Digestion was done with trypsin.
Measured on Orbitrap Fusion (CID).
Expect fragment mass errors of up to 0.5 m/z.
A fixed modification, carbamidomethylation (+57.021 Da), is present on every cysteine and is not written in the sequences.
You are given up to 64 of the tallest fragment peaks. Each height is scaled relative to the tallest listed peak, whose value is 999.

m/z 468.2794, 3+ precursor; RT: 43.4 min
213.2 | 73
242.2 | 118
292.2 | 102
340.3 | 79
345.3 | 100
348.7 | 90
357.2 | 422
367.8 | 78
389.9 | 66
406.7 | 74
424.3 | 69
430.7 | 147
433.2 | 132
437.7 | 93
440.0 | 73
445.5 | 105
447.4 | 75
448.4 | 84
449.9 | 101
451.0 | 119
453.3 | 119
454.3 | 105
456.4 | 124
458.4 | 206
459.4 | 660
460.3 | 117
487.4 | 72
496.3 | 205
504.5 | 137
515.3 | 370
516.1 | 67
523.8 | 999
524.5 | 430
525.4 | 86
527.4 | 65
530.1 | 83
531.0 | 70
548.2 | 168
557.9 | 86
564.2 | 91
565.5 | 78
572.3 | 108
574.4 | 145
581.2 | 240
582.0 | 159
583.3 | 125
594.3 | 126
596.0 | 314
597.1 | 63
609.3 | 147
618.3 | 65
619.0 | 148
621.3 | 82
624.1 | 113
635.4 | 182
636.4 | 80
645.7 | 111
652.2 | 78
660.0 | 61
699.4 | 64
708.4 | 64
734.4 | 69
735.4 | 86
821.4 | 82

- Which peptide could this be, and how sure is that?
  LKDPKDFTLIGR
Probability: 99%

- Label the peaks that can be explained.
  242.2 = b2, 345.3 = y3, 357.2 = b3, 458.4 = y4, 523.8 = y9^2+, 530.1 = b9^2+, 565.5 = b5-NH3, 581.2 = y10^2+, 645.7 = y11^2+, 821.4 = y7